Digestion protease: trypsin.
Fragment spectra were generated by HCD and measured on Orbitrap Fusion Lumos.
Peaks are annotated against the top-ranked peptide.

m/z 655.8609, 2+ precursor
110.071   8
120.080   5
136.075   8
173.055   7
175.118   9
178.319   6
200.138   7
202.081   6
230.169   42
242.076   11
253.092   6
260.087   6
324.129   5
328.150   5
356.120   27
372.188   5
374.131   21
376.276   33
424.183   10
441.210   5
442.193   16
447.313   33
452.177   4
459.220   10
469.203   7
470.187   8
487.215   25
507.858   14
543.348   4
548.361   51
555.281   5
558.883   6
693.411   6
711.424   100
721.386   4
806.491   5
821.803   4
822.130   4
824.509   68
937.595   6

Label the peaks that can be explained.
m/z 376.276: y1 +K[TMT6plex]
m/z 447.313: y2 +A
m/z 548.361: y3 +T
m/z 711.424: y4 +Y
m/z 824.509: y5 +I
m/z 937.595: y6 +I
m/z 173.055: b2 +DG
m/z 260.087: b3 +S
m/z 374.131: b4 +N
m/z 487.215: b5 +I
m/z 693.411: y4-H2O
m/z 806.491: y5-H2O
m/z 242.076: b3-H2O
m/z 356.120: b4-H2O
m/z 469.203: b5-H2O
m/z 470.187: b5-NH3
m/z 459.220: a5
m/z 202.081: SN internal
m/z 372.188: GSNI internal
m/z 136.075: immonium Y
m/z 230.169: cleaved tag

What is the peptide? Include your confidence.
DGSNIIYTAK[TMT6plex] (almost certain, 99%)

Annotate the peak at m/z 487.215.
m/z 487.215: b5, the first 5 residues (DGSNI), charge 1+.